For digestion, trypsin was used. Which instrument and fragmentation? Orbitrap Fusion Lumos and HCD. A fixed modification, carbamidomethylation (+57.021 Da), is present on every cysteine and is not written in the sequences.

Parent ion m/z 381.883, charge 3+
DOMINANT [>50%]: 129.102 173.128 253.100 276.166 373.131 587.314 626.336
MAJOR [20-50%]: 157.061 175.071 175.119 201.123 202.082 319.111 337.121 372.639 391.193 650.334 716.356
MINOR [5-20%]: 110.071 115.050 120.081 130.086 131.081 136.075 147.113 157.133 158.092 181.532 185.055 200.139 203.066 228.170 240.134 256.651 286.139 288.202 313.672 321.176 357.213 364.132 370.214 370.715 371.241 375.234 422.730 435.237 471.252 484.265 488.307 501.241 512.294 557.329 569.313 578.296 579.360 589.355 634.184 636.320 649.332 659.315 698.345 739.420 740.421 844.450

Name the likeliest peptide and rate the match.
1) TVVKEPVDTR, probability 99%

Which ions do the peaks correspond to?
y1 = 175.119 | y2 = 276.166 | y3 = 391.193 | y5 = 587.314 | y6 = 716.356 | y7 = 844.450 | y7^2 = 422.730 | b2 = 201.123 | b5 = 557.329 | y1-NH3 = 158.092 | y6-H2O = 698.345 | a2 = 173.128 | internal VKE = 357.213
Looks chimeric with: SDSNLGGHSIR (3+), giving b2 = 203.066 | y2 = 288.202 | y3 = 375.234 | y4 = 512.294 | y5 = 569.313 | y6 = 626.336 | y7 = 739.420